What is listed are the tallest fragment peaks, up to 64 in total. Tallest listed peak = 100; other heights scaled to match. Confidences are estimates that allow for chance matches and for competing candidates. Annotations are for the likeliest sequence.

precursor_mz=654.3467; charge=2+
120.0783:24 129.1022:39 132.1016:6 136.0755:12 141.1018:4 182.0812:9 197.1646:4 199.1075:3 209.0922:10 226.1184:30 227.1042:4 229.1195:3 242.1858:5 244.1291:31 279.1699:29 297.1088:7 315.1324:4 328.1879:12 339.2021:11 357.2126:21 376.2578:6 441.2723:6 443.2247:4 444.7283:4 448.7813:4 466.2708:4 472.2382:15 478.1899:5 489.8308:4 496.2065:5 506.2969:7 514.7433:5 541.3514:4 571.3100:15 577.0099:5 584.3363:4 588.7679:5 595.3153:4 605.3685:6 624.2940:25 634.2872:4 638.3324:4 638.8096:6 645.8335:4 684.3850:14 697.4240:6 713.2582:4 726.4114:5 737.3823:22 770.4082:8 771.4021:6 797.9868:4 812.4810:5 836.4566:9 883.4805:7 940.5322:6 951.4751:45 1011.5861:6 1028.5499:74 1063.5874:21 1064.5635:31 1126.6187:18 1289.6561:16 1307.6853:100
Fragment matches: 182.0812 (y1+) | 297.1088 (y2+) | 496.2065 (y4+) | 624.2940 (y5+) | 737.3823 (y6+) | 836.4566 (y7+) | 951.4751 (y8+) | 1064.5635 (y9+) | 244.1291 (b2+) | 357.2126 (b3+) | 472.2382 (b4+) | 571.3100 (b5+) | 684.3850 (b6+) | 812.4810 (b7+) | 940.5322 (b8+) | 1011.5861 (b9+) | 506.2969 (b9++) | 1126.6187 (b10+) | 478.1899 (y4-H2O+) | 226.1184 (b2-H2O+) | 227.1042 (b2-NH3+) | 339.2021 (b3-H2O+) | 645.8335 (p-NH3++) | 1307.6853 (p+) | 229.1195 (int ID) | 242.1858 (int KI) | 315.1324 (int QAD) | 328.1879 (int IDV) | 441.2723 (int IDVI) | 443.2247 (int KQAD) | 136.0755 (immonium Y)
Call: DKIDVIKQADY (prob. 0.99)
Modifications: none | Elemental formula: C58H94N14O20 | Precursor mass error: +1.5 ppm | Backbone bonds with an ion: 9 of 10 | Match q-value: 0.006 | Observed mass: 1306.679 Da | Order not shown by the fragments: D1-K2

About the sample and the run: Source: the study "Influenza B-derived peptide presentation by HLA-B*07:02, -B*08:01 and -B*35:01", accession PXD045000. The sample was sourced from Homo sapiens. The spectra come from peptides that were not subjected to protease digestion. The instrument in this experiment was Q Exactive.